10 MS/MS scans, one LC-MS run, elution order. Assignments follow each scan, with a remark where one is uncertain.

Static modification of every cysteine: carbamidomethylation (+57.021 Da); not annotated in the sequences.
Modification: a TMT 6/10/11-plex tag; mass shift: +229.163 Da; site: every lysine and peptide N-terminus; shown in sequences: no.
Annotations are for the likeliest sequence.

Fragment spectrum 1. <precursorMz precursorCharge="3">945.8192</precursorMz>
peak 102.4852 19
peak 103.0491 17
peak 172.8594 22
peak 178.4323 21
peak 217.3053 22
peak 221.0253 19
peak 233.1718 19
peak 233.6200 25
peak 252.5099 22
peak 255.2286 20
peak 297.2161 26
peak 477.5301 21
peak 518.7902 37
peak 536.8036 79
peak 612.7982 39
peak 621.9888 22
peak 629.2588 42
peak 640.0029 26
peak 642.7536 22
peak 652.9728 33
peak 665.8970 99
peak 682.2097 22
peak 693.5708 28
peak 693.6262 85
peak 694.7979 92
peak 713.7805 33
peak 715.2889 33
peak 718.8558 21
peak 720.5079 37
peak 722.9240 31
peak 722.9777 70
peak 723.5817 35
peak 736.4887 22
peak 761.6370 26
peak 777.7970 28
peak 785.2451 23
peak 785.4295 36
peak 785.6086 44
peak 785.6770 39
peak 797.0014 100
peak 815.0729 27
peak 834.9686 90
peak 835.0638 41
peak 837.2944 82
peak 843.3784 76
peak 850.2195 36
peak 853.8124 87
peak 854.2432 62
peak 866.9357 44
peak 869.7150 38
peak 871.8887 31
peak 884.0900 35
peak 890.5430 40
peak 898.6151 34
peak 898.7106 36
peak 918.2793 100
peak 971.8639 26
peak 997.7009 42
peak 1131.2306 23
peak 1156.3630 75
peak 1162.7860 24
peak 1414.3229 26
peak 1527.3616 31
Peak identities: none made
Top hit: unknown

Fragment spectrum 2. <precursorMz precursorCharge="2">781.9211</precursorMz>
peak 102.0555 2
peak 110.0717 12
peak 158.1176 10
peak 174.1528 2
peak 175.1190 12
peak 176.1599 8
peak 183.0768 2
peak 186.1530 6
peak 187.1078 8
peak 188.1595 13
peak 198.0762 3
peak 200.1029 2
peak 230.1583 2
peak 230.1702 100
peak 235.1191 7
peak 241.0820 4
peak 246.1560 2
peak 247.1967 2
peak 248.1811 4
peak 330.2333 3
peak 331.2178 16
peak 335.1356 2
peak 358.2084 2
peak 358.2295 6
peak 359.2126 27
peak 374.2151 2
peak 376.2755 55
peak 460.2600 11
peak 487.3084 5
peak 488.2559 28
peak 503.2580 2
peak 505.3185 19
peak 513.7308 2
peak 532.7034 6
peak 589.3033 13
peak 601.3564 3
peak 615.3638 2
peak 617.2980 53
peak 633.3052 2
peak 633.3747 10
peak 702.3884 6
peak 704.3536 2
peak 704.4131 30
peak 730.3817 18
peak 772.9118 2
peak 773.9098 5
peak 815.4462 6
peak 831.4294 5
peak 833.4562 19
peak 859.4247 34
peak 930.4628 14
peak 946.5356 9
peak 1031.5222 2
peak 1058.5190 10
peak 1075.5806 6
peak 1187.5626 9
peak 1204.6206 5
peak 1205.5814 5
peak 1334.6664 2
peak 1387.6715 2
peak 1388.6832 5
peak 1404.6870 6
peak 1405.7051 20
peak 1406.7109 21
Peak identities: y1 +K (376.2755), y2 +E (505.3185), y3 +Q (633.3747), y4 +A (704.4131), y5 +E (833.4562), y6 +I (946.5356), y7 +E (1075.5806), y8 +E (1204.6206), b1 +E (359.2126), b2 +E (488.2559), b3 +E (617.2980), b4 +I (730.3817), b5 +E (859.4247), b6 +A (930.4628), b7 +Q (1058.5190), b8 +E (1187.5626), y2-H2O (487.3084), y3-H2O (615.3638), y5-H2O (815.4462), a1 (331.2178), a2 (460.2600), a3 (589.3033), a4 (702.3884), a5 (831.4294), precursor-H2O^2 (772.9118), internal AQ (200.1029), imm. E (102.0555), whole tag (230.1702)
Top hit: EEEIEAQEK
Certainty: 99%

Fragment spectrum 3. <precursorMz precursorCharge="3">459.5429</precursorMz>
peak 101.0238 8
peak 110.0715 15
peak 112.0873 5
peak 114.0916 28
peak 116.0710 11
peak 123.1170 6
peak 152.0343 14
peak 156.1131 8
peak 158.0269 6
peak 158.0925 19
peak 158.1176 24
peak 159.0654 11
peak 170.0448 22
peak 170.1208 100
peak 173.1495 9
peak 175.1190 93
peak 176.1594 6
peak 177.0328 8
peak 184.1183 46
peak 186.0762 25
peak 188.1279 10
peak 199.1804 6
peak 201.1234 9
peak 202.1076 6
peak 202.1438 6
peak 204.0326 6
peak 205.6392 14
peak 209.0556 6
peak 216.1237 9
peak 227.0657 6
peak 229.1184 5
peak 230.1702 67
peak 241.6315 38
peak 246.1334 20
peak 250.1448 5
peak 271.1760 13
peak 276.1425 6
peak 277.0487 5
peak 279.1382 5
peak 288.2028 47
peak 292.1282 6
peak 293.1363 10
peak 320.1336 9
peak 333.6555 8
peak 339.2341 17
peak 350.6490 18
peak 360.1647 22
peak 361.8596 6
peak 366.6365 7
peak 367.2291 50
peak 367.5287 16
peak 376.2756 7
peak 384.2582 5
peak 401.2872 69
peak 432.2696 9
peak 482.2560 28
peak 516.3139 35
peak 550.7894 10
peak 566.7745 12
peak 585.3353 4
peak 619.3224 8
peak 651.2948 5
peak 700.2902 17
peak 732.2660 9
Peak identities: none made
Top hit: unidentified

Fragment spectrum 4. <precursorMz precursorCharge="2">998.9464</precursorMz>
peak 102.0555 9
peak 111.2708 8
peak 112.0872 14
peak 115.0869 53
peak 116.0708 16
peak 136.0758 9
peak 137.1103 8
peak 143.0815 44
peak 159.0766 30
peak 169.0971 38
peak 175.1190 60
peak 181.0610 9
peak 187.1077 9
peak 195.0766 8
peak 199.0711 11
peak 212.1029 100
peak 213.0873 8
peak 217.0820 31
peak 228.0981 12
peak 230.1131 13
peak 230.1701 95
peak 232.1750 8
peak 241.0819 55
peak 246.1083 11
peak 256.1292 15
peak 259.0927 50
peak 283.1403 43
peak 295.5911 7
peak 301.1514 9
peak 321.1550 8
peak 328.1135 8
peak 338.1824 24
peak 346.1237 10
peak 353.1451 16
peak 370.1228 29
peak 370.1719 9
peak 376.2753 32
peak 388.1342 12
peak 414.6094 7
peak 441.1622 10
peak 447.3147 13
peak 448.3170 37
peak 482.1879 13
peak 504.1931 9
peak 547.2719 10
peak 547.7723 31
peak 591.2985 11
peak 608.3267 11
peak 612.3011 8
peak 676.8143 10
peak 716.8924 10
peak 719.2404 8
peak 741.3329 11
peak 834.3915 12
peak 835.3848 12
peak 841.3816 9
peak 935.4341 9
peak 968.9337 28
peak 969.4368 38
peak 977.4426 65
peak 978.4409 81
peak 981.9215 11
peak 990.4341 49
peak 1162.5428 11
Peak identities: none made
Top hit: unknown

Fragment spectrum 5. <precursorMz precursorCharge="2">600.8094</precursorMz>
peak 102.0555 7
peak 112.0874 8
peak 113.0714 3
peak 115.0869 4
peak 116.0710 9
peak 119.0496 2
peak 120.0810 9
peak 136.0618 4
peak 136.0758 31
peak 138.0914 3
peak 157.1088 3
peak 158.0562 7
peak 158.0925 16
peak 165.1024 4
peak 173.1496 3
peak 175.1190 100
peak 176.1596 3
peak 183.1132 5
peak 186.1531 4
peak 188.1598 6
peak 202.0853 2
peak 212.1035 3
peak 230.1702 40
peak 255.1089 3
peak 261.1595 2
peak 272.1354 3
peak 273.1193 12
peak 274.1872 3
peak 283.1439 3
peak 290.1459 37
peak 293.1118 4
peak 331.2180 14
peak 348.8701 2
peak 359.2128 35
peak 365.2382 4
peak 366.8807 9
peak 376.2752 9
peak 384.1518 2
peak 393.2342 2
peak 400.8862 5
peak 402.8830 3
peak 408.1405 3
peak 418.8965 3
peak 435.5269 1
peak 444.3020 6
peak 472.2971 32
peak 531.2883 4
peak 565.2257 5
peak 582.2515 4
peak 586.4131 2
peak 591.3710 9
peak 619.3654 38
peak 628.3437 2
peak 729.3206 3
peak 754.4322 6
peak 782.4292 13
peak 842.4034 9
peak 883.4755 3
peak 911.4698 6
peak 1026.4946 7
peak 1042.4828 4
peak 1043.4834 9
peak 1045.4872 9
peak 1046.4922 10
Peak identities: y1 +R (175.1190), y2 +D (290.1459), y4 +YE (582.2515), y5 +F (729.3206), y6 +L (842.4034), b1 +E (359.2128), b2 +L (472.2971), b3 +F (619.3654), b4 +Y (782.4292), b5 +E (911.4698), b6 +D (1026.4946), y1-H2O (157.1088), y1-NH3 (158.0925), y2-H2O (272.1354), y2-NH3 (273.1193), y4-NH3 (565.2257), a1 (331.2180), a2 (444.3020), a3 (591.3710), a4 (754.4322), a5 (883.4755), internal LF (261.1595), internal YE (293.1118), internal YED (408.1405), imm. E (102.0555), imm. R-NH3 (112.0874), imm. F (120.0810), imm. Y (136.0758), whole tag (230.1702)
Top hit: ELFYEDR
Certainty: 99%

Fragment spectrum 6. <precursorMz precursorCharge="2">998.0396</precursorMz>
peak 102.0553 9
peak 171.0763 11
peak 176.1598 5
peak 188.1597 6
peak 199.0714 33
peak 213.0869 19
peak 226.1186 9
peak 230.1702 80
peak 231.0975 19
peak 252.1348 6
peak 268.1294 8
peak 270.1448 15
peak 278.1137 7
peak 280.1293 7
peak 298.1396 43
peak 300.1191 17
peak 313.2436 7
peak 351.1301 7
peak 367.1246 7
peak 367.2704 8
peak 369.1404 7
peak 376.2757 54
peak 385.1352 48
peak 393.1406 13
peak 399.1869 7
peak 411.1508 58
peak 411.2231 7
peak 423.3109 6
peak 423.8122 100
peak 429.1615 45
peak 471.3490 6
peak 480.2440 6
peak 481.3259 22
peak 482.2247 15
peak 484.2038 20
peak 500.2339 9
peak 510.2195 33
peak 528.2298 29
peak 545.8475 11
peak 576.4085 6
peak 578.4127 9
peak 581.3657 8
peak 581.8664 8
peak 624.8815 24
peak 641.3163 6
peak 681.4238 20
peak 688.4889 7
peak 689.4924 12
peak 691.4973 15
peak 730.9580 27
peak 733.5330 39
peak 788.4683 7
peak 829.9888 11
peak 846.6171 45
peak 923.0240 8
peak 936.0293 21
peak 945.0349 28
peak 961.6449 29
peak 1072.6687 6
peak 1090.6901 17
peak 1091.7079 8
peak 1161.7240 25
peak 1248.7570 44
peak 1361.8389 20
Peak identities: none made
Top hit: not identified

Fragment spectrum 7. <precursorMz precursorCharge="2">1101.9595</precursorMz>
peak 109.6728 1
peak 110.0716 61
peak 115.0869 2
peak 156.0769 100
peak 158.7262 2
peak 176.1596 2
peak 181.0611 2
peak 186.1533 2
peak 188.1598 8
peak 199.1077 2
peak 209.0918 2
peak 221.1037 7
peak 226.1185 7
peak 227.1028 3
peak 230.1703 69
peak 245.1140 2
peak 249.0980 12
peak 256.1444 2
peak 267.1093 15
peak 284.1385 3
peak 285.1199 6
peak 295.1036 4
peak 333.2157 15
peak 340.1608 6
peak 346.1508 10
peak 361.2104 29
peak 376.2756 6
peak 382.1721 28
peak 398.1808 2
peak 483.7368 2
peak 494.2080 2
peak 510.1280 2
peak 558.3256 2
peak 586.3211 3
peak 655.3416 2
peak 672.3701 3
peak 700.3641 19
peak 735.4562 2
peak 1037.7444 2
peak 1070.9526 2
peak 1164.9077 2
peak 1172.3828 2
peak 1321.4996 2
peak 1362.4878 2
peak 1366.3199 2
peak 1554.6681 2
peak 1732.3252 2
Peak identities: y1 +H (156.0769), y2 +E (285.1199), y3 +P (382.1721), b1 +M (361.2104), b3 +PQ (586.3211), b4 +N (700.3641), y2-H2O (267.1093), a1 (333.2157), a3 (558.3256), a4 (672.3701), internal EP-CO (199.1077), internal EP-H2O (209.0918), internal PQ (226.1185), internal EP (227.1028), internal PW-CO (256.1444), internal PW (284.1385), internal PQN (340.1608), internal NPW (398.1808), imm. H (110.0716), whole tag (230.1703)
Top hit: MPQNPWESCM(+15.99)DAEPEH
Certainty: 90%

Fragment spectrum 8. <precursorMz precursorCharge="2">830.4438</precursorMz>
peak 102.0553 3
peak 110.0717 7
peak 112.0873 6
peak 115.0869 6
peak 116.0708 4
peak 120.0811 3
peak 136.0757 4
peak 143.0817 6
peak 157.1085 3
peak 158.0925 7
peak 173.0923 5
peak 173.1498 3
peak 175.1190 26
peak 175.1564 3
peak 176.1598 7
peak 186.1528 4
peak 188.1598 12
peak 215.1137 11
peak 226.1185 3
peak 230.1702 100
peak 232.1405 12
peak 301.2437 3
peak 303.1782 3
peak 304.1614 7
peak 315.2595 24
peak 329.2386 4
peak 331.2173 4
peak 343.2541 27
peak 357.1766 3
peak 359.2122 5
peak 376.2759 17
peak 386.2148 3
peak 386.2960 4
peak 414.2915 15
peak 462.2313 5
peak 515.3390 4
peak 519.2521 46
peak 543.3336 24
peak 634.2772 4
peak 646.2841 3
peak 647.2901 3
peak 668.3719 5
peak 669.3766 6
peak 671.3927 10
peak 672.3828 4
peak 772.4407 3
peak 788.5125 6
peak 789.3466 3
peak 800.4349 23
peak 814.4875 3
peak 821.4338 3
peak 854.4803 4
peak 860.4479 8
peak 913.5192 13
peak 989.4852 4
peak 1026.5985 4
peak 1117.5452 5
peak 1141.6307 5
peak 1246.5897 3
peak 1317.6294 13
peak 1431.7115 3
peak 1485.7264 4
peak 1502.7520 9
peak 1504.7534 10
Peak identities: y1 +K (376.2759), y5 (860.4479), y8 +EQE (1246.5897), y9 +A (1317.6294), b1 +L (343.2541), b2 +A (414.2915), b3 +E (543.3336), b4 +Q (671.3927), b5 +E (800.4349), a1 (315.2595), a2 (386.2960), a3 (515.3390), a5 (772.4407), precursor-H2O^2 (821.4338), imm. E (102.0553), whole tag (230.1702)
Top hit: LAEQEEEPEK
Certainty: 98%

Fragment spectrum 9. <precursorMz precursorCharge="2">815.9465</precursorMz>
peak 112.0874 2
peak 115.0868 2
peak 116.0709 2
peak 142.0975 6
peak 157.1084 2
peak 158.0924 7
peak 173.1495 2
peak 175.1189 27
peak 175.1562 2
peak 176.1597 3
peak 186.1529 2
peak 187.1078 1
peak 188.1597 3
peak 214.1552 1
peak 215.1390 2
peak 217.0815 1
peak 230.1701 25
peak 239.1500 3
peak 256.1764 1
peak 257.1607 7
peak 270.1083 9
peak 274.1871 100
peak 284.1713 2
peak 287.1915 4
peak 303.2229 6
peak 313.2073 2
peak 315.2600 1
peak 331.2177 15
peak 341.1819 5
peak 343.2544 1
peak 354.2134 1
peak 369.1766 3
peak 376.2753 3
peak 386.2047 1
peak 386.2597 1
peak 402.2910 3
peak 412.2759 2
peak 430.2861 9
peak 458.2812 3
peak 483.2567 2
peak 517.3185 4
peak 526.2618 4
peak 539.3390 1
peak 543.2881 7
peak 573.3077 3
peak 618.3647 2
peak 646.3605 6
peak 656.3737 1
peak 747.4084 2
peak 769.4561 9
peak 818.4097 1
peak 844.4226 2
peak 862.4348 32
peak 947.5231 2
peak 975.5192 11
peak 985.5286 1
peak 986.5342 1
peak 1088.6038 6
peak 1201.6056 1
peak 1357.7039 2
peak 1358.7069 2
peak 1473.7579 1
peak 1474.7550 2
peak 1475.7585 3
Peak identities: y1 +R (175.1189), y2 +V (274.1871), y5 +PGD (543.2881), y6 +I (656.3737), y7 +I (769.4561), y9 +TD (985.5286), y11 +SE (1201.6056), b1 +T (331.2177), b2 +V (430.2861), b3 +S (517.3185), b4 +E (646.3605), b5 +T (747.4084), b6 +D (862.4348), b7 +I (975.5192), b8 +I (1088.6038), b11 +PGD (1357.7039), y1-H2O (157.1084), y1-NH3 (158.0924), y2-H2O (256.1764), y2-NH3 (257.1607), y5-NH3 (526.2618), b2-H2O (412.2759), b6-H2O (844.4226), a1 (303.2229), a2 (402.2910), a4 (618.3647), a7 (947.5231), internal VS (187.1078), internal SE (217.0815), internal PGD (270.1083), internal PGDV (369.1766), imm. R-NH3 (112.0874), whole tag (230.1701), y9+i (986.5342), b11+i (1358.7069)
Top hit: TVSETDIIPGDVR
Certainty: 99%

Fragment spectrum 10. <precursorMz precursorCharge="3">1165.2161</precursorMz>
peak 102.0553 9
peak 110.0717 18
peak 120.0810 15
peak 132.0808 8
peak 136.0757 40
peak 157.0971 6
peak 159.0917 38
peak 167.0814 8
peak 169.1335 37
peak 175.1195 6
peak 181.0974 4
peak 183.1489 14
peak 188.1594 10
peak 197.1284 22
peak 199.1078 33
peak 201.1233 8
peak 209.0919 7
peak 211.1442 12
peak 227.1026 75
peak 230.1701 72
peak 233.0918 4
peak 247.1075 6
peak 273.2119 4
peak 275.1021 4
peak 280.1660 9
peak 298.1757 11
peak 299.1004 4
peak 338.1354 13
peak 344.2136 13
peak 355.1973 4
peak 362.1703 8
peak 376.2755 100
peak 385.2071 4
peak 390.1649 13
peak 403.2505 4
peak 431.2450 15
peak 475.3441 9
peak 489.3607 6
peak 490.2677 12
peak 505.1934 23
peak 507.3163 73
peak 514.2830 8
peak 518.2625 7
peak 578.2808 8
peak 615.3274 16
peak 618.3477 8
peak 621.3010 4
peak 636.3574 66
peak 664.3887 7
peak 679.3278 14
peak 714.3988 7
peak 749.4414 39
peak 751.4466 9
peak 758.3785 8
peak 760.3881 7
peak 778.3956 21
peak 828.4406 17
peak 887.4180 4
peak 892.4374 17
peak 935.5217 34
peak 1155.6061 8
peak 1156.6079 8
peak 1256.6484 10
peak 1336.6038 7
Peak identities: y1 +K (376.2755), y2 +M (507.3163), y3 +E (636.3574), y4 +L (749.4414), y5 +W (935.5217), y7 +GY (1155.6061), y8 +T (1256.6484), b1 +N (344.2136), b2 +S (431.2450), b3 +M(+15.99) (578.2808), b4 +T (679.3278), b5 +V (778.3956), b6 +N (892.4374), b9 +WEE (1336.6038), y3-H2O (618.3477), b3-CH4SO (514.2830), b4-CH4SO (615.3274), b5-CH4SO (714.3988), b5-H2O (760.3881), b6-CH4SO (828.4406), a2 (403.2505), internal PV-CO (169.1335), internal PV (197.1284), internal EP-CO (199.1078), internal TV (201.1233), internal EP-H2O (209.0919), internal EP (227.1026), internal PVT-H2O (280.1660), internal PVT (298.1757), internal PVTG (355.1973), internal SPVT (385.2071), internal PEY (390.1649), internal PEYD (505.1934), internal PVTGY (518.2625), imm. E (102.0553), imm. Y (136.0757), imm. W (159.0917), whole tag (230.1701), y7+i (1156.6079)
Top hit: NSM(+15.99)TVNWEEPEYDGGSPVTGYWLEMK
Certainty: 99%

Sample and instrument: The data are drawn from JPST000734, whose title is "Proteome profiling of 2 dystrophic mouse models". Sample species: Mus musculus. Muscle cryosections lysed in SDS, filter-aided digestion with trypsin, TMT10plex labelling, IPG-IEF pH 3.7-4.9 peptide fractionation; nanoLC C18 with DMSO/formic acid gradient, Q Exactive data-dependent top-5 HCD. Sample conditions: strain: C57BL/6 background; material: tibialis anterior muscle; health: mixed: healthy and Duchenne muscular dystrophy models; time: 16 weeks of age; multiplexed genotypes: wild type, mdx, mdx52 (3 mice each); fraction: IEF fraction 16. Protein cleavage by trypsin. Spectra were recorded on Q Exactive using HCD fragmentation.